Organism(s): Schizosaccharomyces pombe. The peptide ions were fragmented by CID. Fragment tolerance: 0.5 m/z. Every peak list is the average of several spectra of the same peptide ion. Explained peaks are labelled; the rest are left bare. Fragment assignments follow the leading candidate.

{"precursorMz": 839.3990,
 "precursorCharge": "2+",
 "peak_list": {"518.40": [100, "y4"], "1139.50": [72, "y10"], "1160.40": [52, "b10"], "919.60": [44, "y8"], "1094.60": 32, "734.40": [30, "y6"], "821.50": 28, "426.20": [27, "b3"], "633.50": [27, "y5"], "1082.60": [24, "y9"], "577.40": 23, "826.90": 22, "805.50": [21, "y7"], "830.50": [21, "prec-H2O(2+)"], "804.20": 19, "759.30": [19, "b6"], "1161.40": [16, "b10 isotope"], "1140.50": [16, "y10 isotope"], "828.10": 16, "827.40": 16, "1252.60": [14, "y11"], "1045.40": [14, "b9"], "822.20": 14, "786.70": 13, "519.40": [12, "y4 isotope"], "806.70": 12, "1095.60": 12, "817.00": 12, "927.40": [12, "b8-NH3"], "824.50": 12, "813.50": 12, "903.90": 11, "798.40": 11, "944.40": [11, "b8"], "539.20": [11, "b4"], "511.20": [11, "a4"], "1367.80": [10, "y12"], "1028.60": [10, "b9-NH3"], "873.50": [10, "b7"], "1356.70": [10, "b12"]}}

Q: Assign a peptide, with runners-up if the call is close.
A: FYDIGYNATDPVFR
Conf.: 99%

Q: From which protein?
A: Deoxyribonuclease Tat-D (pi038, Q9UUF1), residues 14 to 27.